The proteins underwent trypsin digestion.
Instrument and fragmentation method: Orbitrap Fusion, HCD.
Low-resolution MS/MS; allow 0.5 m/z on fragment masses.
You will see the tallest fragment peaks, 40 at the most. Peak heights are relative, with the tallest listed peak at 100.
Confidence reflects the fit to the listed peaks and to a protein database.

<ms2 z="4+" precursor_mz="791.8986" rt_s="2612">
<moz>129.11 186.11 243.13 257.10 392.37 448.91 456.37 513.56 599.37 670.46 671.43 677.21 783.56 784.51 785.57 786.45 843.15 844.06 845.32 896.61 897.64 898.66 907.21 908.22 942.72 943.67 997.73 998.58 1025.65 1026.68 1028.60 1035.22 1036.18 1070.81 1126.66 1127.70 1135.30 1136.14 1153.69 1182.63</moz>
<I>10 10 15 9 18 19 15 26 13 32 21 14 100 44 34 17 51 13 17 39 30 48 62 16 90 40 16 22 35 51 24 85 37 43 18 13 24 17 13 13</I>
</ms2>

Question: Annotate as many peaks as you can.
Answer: {"y10": 1182.63, "y15^2": 843.15, "y16^2 +Q": 907.21, "y17^2 +A": 942.72, "y19^2 +GQ": 1035.22, "y20^2 +A": 1070.81, "y21^2 +E": 1135.30, "b5": 599.37, "b6 +A": 670.46, "b7 +L": 783.56, "b7^2": 392.37, "b8 +L": 896.61, "b8^2": 448.91, "b9 +E": 1025.65, "b9^2": 513.56, "b11 +AG": 1153.69, "b13^2 +QA": 677.21, "y9-NH3": 1028.60, "b7 M+1": 784.51}

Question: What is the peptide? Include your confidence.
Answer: IRSIEALLEAGQAQDTQASHAEANQQQTR
Estimated probability: 99%

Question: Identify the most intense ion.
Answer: What appears at m/z 783.56 is b7, namely the first 7 residues (IRSIEAL), charge 1+.